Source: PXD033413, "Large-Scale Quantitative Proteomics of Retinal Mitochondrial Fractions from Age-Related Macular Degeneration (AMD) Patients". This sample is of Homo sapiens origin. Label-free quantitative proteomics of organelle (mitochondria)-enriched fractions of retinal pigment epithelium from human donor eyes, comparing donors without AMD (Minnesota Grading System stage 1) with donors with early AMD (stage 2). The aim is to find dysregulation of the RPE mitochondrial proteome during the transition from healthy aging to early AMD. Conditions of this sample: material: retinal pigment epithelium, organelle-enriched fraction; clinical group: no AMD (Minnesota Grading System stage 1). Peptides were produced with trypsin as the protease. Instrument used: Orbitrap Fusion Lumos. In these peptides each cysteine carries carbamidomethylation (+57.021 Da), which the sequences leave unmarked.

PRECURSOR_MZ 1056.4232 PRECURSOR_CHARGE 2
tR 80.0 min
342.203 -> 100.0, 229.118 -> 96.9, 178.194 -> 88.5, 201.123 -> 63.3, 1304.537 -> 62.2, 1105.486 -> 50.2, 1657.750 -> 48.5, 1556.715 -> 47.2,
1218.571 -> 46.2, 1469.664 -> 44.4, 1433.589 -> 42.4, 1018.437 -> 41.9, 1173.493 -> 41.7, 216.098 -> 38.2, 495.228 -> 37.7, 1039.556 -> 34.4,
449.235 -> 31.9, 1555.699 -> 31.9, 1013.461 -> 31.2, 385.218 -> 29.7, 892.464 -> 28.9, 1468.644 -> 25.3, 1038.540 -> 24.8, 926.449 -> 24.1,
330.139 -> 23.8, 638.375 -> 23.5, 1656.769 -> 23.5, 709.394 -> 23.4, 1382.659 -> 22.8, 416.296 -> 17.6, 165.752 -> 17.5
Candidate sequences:
* SQNYWEMCSFSETEASR [high, 90%]
PTMs: only the fixed ones; Calculated mass: 2110.8361 Da; Matched intensity: 19%; Backbone bonds with an ion: 6 of 16; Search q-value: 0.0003; Residues whose order the peaks leave open: S1-Q2, Y4-W5, S9-R17
Fragment annotation: {"1304.54": "y11", "1433.59": "y12", "1173.49": "y10", "216.10": "b2", "1013.46": "y9", "330.14": "b3"}
Likely co-fragmented peptide: DLLLTSSYLSDSGSTGEHTK, 2+, precursor 1056.01. Ions: b2 229.12, b3 342.20, y11 1105.49, y12 1218.57, y15 1555.70